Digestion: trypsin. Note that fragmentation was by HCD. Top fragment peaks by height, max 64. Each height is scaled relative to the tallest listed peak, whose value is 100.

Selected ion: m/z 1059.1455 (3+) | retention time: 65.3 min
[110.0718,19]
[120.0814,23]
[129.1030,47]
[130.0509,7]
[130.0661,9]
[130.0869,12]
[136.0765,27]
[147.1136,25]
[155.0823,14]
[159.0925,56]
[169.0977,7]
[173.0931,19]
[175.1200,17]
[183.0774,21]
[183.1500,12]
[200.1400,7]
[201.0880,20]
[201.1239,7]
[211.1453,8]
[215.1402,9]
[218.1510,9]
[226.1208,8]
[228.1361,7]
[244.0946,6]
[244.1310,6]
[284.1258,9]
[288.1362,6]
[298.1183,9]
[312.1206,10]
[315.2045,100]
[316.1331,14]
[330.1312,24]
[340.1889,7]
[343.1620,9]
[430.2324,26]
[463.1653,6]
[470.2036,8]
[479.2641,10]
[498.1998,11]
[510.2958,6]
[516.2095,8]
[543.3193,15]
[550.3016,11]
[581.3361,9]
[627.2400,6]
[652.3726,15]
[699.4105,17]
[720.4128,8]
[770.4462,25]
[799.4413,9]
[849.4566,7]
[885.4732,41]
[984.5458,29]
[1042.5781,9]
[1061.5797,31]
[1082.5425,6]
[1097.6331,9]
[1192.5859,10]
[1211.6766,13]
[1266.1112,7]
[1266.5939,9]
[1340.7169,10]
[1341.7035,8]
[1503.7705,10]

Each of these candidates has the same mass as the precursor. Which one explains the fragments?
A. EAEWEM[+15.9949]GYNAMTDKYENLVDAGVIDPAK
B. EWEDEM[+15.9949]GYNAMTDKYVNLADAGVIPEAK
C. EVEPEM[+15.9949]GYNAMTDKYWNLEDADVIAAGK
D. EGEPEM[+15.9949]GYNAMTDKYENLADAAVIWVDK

A
Ion matches (b and y): 19 for A, 3 for B, 2 for C and 1 for D.

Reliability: secure
Interpreted peaks:
- 315.20: y_3
- 159.09: immonium W
- 129.10: y_1-H2O
- 885.47: y_9
- 984.55: y_10
- 136.08: immonium Y
- 430.23: y_4
- 770.45: y_8
- 147.11: y_1
- 330.13: b_3
- 183.08: b_2-H2O
- 201.09: b_2
- 173.09: a_2
- 699.41: y_7
- 543.32: y_5
- 316.13: int. EW
- 1211.68: y_12
- 130.09: y_1-NH3
- 498.20: b_4-H2O
- 1192.59: y_22++
- 1503.77: y_14
- 312.12: b_3-H2O
- 1340.72: y_13
- 1097.63: y_11
- 218.15: y_2
- 343.16: int. VDAG
- 284.13: int. DPA
- 298.12: int. EW-H2O
- 516.21: b_4
- 1266.11: y_23++
- 228.14: int. NL
- 169.10: int. PA
- 201.12: y_2-NH3
- 200.14: y_2-H2O
- 627.24: b_5-H2O
- 288.14: int. EW-CO
- 1082.54: y_20++
- 244.09: int. EN
- 463.17: int. WEM[+15.9949]
- 244.13: int. DK